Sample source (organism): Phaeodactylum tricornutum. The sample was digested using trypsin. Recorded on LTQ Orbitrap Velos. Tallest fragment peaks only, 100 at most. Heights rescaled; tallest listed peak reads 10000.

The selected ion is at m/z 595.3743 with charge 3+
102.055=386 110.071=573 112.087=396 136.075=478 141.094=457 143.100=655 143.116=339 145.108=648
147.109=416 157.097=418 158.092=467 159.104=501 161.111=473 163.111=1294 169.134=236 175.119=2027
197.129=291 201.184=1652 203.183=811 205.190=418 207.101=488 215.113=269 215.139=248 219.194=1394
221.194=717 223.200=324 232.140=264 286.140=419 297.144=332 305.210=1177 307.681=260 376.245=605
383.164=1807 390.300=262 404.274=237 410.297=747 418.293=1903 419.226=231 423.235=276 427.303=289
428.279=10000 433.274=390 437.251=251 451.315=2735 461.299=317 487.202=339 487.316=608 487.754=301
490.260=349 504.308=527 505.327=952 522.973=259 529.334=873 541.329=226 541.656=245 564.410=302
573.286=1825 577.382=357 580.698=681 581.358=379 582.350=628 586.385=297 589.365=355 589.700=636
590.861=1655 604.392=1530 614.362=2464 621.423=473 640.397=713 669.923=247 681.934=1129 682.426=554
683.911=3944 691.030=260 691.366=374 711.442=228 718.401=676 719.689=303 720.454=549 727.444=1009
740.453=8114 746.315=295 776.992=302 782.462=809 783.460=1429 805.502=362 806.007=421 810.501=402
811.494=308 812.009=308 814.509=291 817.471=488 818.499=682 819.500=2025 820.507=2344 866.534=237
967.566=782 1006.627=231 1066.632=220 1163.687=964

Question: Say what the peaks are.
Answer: 112.087 -> immonium R-NH3 | 158.092 -> y1-NH3 | 175.119 -> y1 | 215.113 -> y2-NH3 | 232.140 -> y2 | 305.210 -> whole tag | 307.681 -> y6^2+ | 390.300 -> a1 | 418.293 -> b1 | 433.274 -> y8-H2O^2+ | 487.316 -> b2-H2O | 505.327 -> b2 | 529.334 -> b7^2+ | 582.350 -> y11-NH3^2+ | 586.385 -> b3-H2O | 589.365 -> precursor-H2O^3+ | 589.700 -> precursor-NH3^3+ | 590.861 -> y11^2+ | 604.392 -> b3 | 614.362 -> y6 | 640.397 -> y12^2+ | 669.923 -> b10^2+ | 683.911 -> y13^2+ | 711.442 -> b11-H2O^2+ | 720.454 -> b11^2+ | 727.444 -> y7 | 776.992 -> b12^2+ | 805.502 -> b13^2+ | 806.007 -> b13^2+ M+1 | 967.566 -> y9-NH3 | 1066.632 -> y10-NH3 | 1163.687 -> y11-NH3

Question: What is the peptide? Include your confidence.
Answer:
#1 [iTRAQ8plex]-LSVPVTRLPATLGR | firm